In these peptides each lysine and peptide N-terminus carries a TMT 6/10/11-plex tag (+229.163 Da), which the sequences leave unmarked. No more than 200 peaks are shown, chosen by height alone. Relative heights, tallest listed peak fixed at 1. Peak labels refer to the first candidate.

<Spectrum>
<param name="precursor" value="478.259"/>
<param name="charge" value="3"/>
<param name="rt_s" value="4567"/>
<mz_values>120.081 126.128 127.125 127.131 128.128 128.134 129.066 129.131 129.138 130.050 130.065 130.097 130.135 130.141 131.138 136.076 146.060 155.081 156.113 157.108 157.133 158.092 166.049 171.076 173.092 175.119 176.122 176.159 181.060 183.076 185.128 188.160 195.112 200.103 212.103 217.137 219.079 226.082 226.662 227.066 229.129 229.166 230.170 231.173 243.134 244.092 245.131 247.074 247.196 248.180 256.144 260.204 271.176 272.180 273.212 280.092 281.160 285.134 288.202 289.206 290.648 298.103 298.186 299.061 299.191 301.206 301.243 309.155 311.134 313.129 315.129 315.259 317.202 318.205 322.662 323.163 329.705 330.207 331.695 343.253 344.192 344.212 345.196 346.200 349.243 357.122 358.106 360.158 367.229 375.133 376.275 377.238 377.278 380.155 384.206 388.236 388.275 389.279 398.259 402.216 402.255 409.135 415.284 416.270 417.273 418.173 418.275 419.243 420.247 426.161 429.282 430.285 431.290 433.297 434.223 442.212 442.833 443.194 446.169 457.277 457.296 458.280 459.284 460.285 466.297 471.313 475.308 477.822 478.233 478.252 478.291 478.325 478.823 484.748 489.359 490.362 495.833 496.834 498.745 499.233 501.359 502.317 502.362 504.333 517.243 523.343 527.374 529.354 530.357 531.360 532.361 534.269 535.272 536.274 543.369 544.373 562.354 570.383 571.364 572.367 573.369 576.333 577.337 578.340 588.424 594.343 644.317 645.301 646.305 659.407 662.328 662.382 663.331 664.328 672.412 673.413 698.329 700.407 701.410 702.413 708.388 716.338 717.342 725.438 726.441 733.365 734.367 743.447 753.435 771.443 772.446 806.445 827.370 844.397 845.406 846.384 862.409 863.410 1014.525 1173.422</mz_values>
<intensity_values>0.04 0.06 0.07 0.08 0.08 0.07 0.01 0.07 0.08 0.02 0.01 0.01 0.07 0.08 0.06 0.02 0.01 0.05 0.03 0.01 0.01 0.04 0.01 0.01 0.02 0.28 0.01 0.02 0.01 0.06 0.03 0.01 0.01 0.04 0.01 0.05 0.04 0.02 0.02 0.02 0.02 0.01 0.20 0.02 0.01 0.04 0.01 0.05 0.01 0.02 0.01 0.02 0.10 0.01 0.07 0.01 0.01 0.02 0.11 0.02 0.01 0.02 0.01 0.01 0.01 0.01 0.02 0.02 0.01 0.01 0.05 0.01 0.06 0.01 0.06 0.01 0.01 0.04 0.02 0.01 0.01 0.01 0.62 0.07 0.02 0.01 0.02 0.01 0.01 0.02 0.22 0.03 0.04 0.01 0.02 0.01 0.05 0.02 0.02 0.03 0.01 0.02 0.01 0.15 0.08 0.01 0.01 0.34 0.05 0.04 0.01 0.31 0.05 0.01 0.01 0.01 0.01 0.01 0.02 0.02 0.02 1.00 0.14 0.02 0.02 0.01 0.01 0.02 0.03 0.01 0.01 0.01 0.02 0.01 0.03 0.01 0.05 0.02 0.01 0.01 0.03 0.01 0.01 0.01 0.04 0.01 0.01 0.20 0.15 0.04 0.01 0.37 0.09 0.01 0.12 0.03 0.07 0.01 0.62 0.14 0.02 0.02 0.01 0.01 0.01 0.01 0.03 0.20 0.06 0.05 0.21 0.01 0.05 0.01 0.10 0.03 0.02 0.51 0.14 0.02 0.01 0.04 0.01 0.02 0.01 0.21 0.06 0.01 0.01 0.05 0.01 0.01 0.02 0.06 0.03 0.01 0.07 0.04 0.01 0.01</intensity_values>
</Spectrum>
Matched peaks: 175.119 = y1 +R, 288.202 = y2 +I, 419.243 = y3 +M, 534.269 = y4 +D, 662.328 = y5 +Q, 733.365 = y6 +A, 862.409 = y7 +E, 345.196 = b1 +D, 458.280 = b2 +L, 571.364 = b3 +L, 700.407 = b4 +E, 771.443 = b5 +A, 1014.525 = b7 +QD, 157.108 = y1-H2O, 158.092 = y1-NH3, 271.176 = y2-NH3, 402.216 = y3-NH3, 517.243 = y4-NH3, 644.317 = y5-H2O, 645.301 = y5-NH3, 322.662 = y5-H2O(2+), 716.338 = y6-NH3, 844.397 = y7-H2O, 753.435 = b5-H2O, 317.202 = a1, 430.285 = a2, 543.369 = a3, 672.412 = a4, 743.447 = a5, 200.103 = internal AQ, 217.137 = internal MI-CO, 219.079 = internal DM-CO, 243.134 = internal LE, 244.092 = internal QD, 245.131 = internal MI, 247.074 = internal DM, 315.129 = internal AQD, 360.158 = internal DMI, 375.133 = internal QDM, 446.169 = internal AQDM, 230.170 = whole tag, 126.128 = tag reporter, 127.125 = tag reporter, 127.131 = tag reporter, 128.128 = tag reporter, 128.134 = tag reporter, 129.131 = tag reporter, 129.138 = tag reporter, 130.135 = tag reporter, 130.141 = tag reporter, 131.138 = tag reporter, 176.122 = y1 M+1, 231.173 = whole tag M+1, 272.180 = y2-NH3 M+1, 289.206 = y2 M+1, 318.205 = a1 M+1, 323.163 = y5-H2O(2+) M+1, 346.200 = b1 M+1, 420.247 = y3 M+1, 431.290 = a2 M+1, 459.284 = b2 M+1, 460.285 = b2 M+2, 535.272 = y4 M+1, 536.274 = y4 M+2, 544.373 = a3 M+1, 572.367 = b3 M+1, 573.369 = b3 M+2, 646.305 = y5-NH3 M+1, 663.331 = y5 M+1, 664.328 = y5 M+2, 673.413 = a4 M+1, 701.410 = b4 M+1, 702.413 = b4 M+2, 717.342 = y6-NH3 M+1, 734.367 = y6 M+1, 772.446 = b5 M+1, 845.406 = y7-H2O M+1, 863.410 = y7 M+1
Possible sequences:
1) DLLEAQDMIR, probability 99%
Elemental formula: C58[13C]4H106N15[15N]O20S
Theoretical neutral mass: 1431.7595 Da
Explained intensity: 75%
Bonds covered: 9 of 9

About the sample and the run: The sample originates from Drosophila melanogaster. The study asks how the skeletal muscle proteome of Drosophila changes with age, as part of work on the ubiquitin-conjugating enzyme UBE2D/eff in proteostasis. Thoraces from young (1-week) and old (8-week) male w1118 flies (5 biological replicates each) were TMT-labelled, pooled and fractionated, so every run holds all samples. Experimental condition: run type: fraction series; strain: w1118; material: thorax (skeletal muscle), male; mixed conditions: age 1 week and 8 weeks; fraction: 10. Digestion protease: trypsin. Which instrument and fragmentation? Orbitrap Fusion and HCD.